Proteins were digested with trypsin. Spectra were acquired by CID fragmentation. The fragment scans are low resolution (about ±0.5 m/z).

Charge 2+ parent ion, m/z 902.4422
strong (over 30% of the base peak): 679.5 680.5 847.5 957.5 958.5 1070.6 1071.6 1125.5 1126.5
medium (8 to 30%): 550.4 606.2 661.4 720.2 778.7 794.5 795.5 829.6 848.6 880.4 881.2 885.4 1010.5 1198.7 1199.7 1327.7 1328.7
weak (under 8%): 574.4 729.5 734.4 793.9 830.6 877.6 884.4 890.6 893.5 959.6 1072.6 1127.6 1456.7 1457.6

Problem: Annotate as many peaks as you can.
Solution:
y4	550.4
y5	679.5
y6	794.5
y7	957.5
y8	1070.6
y9	1198.7
y10	1327.7
y11	1456.7
y12++	778.7
b5	606.2
b6	734.4
b7	847.5
b8	1010.5
b9	1125.5
y5-H2O	661.4
b7-H2O	829.6
precursor-H2O++	893.5
y5 iso1	680.5
y6 iso1	795.5
b7 iso1	848.6
y7 iso1	958.5
y8 iso1	1071.6
b9 iso1	1126.5
y9 iso1	1199.7
y10 iso1	1328.7
y11 iso1	1457.6

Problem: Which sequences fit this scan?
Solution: TFVEEKIYDEFVER
Confidence in the match: near certain

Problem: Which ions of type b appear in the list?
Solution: b5, b6, b7, b8 and b9.

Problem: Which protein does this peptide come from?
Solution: aldehyde dehydrogenase (NAD(+)) (CGI_10012671, K1QNT7), residues 327 to 340; it is shared, with other genes numbering 2.

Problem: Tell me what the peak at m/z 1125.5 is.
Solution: The peak at m/z 1125.5 is assigned to b9, which represents the first 9 residues (TFVEEKIYD), charge 1+.

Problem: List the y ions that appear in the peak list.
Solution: y4, y5, y6, y7, y8, y9, y10, y11 and y12.